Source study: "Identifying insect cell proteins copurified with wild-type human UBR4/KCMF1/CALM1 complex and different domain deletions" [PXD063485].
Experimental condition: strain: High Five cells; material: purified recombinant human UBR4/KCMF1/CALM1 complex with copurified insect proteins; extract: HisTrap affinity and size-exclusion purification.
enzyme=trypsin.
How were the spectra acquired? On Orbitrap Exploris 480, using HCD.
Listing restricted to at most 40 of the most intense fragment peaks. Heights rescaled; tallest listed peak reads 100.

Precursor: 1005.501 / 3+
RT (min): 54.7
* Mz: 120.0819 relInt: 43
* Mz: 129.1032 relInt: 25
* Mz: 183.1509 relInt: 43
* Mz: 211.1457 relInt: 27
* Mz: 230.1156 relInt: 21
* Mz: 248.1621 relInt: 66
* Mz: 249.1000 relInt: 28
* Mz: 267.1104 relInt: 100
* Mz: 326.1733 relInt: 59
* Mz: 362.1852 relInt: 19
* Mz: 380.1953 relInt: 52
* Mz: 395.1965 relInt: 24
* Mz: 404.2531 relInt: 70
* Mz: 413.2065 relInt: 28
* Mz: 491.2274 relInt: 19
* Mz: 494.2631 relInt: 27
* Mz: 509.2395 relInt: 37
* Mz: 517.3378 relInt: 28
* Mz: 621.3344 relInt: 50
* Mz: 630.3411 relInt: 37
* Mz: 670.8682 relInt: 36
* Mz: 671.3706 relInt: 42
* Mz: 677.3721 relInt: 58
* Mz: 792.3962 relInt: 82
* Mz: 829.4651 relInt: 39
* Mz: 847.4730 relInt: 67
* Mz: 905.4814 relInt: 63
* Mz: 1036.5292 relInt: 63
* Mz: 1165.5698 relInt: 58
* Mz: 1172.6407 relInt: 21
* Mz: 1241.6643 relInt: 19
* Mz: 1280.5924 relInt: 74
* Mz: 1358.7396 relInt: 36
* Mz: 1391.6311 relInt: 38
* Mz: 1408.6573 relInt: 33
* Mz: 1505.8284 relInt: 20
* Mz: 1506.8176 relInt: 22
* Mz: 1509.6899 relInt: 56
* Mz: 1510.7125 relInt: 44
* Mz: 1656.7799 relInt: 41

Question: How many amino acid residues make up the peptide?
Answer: 26 amino acid residues.

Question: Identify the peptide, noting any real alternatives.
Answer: EHLEKPIPIDSVFTQDEMIDC(cam)IGVTK 99%

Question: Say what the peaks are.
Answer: b2+ (267.1104), y7+ (792.3962), y11+ (1280.5924), y4+ (404.2531), b7+ (847.4730), y2+ (248.1621), y8+ (905.4814), y9+ (1036.5292), PID internal (326.1733), y6+ (677.3721), y10+ (1165.5698), y13+ (1509.6899), b3+ (380.1953), b11-H2O++ (621.3344), PI-CO internal (183.1509), imm. F (120.0819), b12-H2O++ M+1 (671.3706), y14+ (1656.7799), b7-H2O+ (829.4651), y12-NH3+ (1391.6311), b4+ (509.2395), b11++ (630.3411), b12+ (1358.7396), b12-H2O++ (670.8682), y12+ (1408.6573), y5+ (517.3378), b2-H2O+ (249.1000), PIDS internal (413.2065), PI internal (211.1457), y1-H2O+ (129.1032), b10+ (1172.6407), TQ internal (230.1156), b3-H2O+ (362.1852), b11-H2O+ (1241.6643), b4-H2O+ (491.2274)

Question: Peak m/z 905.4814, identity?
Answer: Identity of m/z 905.4814: y8+ - the last 8 residues (IDCIGVTK), charge 1+.

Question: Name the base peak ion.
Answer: The signal at m/z 267.1104 corresponds to b2+, namely the first 2 residues (EH), charge 1+.